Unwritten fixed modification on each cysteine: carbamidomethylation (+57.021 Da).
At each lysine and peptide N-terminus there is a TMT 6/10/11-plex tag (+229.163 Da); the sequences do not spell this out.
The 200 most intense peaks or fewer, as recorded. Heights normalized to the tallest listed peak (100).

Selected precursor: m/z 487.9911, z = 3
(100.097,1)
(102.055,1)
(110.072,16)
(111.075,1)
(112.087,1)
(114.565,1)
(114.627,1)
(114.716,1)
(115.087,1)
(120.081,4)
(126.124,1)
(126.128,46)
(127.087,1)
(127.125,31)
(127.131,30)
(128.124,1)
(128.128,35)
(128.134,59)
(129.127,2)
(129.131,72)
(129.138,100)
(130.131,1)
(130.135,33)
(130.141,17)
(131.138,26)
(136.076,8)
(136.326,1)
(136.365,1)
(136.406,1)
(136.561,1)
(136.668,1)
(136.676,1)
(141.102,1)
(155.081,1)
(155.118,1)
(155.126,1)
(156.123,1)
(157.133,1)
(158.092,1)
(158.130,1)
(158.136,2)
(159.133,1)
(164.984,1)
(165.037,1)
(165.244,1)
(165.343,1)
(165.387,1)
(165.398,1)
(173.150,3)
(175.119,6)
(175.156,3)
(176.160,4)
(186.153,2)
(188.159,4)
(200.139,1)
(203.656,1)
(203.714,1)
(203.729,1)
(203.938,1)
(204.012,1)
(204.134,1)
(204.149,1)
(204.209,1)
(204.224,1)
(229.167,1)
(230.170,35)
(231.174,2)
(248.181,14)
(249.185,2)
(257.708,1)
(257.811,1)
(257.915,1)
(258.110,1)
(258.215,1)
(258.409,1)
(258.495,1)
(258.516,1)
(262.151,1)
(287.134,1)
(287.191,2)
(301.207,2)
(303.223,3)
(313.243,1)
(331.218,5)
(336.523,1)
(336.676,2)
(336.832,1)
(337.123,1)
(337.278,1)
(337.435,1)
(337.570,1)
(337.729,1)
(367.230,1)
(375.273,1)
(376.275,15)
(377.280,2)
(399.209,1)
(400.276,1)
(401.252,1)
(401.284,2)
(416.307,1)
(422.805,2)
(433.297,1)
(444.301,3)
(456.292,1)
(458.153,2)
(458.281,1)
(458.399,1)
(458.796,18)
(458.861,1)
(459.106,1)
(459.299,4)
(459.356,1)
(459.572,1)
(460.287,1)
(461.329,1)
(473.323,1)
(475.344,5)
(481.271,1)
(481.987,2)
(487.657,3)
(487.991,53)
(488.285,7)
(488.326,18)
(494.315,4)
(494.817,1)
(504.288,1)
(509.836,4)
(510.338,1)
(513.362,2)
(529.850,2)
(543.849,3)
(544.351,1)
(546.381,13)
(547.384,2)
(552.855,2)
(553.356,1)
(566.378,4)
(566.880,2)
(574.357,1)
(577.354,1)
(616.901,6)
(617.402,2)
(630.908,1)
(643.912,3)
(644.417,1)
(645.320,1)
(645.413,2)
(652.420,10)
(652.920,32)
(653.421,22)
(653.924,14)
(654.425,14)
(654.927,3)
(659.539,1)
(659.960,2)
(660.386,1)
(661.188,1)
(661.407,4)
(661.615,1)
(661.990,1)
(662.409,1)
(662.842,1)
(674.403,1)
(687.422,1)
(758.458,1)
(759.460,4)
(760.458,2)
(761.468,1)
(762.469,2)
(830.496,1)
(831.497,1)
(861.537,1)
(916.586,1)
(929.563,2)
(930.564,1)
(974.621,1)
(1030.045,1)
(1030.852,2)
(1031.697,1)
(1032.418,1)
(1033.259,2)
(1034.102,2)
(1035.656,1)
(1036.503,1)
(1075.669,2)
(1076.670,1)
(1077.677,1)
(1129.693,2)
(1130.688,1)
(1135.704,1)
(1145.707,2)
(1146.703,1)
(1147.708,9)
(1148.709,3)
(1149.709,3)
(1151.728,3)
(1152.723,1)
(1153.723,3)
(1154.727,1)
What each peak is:
126.124	reporter
126.128	reporter
127.125	reporter
127.131	reporter
128.124	reporter
128.128	reporter
128.134	reporter
129.127	reporter
129.131	reporter
129.138	reporter
130.131	reporter
130.135	reporter
130.141	reporter
131.138	reporter
230.170	intact tag
231.174	intact tag isotope
303.223	a_1
331.218	b_1
376.275	y_1
377.280	y_1 isotope
401.284	b_3++
416.307	a_2
444.301	b_2
458.796	b_4++
459.299	b_4++ isotope
475.344	y_2
481.987	precursor-H2O+++
487.991	precursor+++
488.326	precursor+++ isotope
494.315	b_5++
494.817	b_5++ isotope
509.836	y_5++
510.338	y_5++ isotope
543.849	b_6++
544.351	b_6++ isotope
546.381	y_3
547.384	y_3 isotope
566.378	y_6++
566.880	y_6++ isotope
661.407	y_4
662.409	y_4 isotope
916.586	b_4
Likeliest peptide: TLKDAVK (secure)
Modifications: only the fixed ones; Formula: C58[13C]12H123N12[15N]3O17; From protein: Cytoskeleton-associated protein 4 (Ckap4, Q8BMK4); Residues: 268-274; Protein's organism: Mus musculus; Neutral mass: 1460.951 Da; Residues whose order the peaks leave open: none

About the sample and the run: Origin (species): Mus musculus. Proteins were digested with trypsin. Note that the data were acquired on Q Exactive with HCD fragmentation.